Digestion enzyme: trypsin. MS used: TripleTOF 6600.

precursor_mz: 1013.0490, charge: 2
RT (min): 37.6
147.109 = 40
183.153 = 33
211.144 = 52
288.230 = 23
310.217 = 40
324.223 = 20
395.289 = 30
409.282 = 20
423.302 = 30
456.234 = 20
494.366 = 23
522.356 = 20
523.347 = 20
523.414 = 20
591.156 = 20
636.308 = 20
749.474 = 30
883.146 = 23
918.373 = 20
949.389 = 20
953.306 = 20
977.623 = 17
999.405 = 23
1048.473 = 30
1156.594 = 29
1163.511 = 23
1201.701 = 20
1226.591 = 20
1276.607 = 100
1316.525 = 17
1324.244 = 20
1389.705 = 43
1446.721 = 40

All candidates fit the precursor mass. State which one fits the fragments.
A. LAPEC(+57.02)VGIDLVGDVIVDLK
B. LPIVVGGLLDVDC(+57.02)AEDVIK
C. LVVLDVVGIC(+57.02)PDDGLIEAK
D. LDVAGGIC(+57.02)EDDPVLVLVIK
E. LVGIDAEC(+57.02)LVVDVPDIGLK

Option B, LPIVVGGLLDVDC(+57.02)AEDVIK. Matching the b and y ions to the spectrum gives 1 for A, 12 for B, 1 for C, 2 for D and 1 for E.

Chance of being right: 0.99
Assigned peaks:
ion	m/z
y11	1276.61
b2	211.14
y12	1389.71
y1	147.11
y13	1446.72
a2	183.15
b8	749.47
b4	423.30
y9	1048.47
a5	494.37
y10	1163.51
b3	324.22
internal PIVV	409.28
b5	522.36
y8	949.39
b10	977.62